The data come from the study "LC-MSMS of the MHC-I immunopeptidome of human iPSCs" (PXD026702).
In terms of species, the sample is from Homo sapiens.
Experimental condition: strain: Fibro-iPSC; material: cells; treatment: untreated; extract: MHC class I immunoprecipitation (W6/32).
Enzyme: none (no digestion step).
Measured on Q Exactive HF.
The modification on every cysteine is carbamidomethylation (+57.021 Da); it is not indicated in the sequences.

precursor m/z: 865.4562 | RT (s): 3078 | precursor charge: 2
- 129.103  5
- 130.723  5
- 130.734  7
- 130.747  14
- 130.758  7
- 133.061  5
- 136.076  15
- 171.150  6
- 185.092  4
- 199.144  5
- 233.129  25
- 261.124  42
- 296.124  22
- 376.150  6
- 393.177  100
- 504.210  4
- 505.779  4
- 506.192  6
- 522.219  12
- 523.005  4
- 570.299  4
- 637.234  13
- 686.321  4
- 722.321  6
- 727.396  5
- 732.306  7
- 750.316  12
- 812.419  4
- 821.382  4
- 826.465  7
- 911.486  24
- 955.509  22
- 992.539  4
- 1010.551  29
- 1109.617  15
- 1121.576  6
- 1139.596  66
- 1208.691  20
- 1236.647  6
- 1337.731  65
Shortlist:
1. VVPSPKVSDTVVEPYN: 0.90
Chemical formula: C78H124N18O26
Monoisotopic mass: 1728.8934 Da
Precursor mass error: +2.6 ppm
Intensity explained: 62%
Bonds covered: 7 of 15
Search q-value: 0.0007
Precursor neutral mass: 1728.898 Da
Order taken from the database: P3-T10
Annotated peaks: y1 at 133.061; y2 at 296.124; y3 at 393.177; y4 at 522.219; b2 at 199.144; b10 at 1010.551; b10^2 at 505.779; b11 at 1109.617; b12 at 1208.691; b13 at 1337.731; y3-NH3 at 376.150; y4-H2O at 504.210; b10-H2O at 992.539; a2 at 171.150; int(PS) at 185.092; int(PY-CO) at 233.129; int(PY) at 261.124; immonium Y at 136.076